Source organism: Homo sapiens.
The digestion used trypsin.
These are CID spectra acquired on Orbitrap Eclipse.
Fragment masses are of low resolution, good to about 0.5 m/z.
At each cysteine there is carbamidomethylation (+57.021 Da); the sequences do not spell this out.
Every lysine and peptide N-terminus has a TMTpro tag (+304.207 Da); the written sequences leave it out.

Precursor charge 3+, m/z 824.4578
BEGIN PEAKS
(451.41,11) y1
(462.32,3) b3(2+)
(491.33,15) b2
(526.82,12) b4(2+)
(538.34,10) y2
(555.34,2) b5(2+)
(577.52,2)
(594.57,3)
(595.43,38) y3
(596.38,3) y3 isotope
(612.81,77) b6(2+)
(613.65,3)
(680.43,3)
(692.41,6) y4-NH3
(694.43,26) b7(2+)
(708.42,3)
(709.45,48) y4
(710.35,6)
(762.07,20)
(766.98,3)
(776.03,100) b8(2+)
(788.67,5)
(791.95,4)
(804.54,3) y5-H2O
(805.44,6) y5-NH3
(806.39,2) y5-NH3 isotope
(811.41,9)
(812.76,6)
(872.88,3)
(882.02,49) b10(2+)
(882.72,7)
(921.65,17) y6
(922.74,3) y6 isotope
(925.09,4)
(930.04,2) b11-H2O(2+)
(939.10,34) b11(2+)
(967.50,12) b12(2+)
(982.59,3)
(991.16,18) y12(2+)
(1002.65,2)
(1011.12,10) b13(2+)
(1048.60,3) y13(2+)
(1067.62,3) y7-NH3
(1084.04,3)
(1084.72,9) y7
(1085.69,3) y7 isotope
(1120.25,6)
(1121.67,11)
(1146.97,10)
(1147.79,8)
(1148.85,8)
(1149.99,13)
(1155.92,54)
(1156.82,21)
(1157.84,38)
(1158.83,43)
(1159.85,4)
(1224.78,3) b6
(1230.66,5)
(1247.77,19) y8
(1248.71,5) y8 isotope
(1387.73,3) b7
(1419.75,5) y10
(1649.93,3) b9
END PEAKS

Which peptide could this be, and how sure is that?
1. ADKEGDYYVLNGSK (near certain, 99%)

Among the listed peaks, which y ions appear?
y1, y2, y3, y4, y6, y7, y8, y10, y12 and y13.

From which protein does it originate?
Short/branched chain specific acyl-CoA dehydrogenase, mitochondrial (ACADSB, P45954), residues 192 to 205.

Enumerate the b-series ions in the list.
b2, b3, b4, b5, b6, b7, b8, b9, b10, b11, b12 and b13.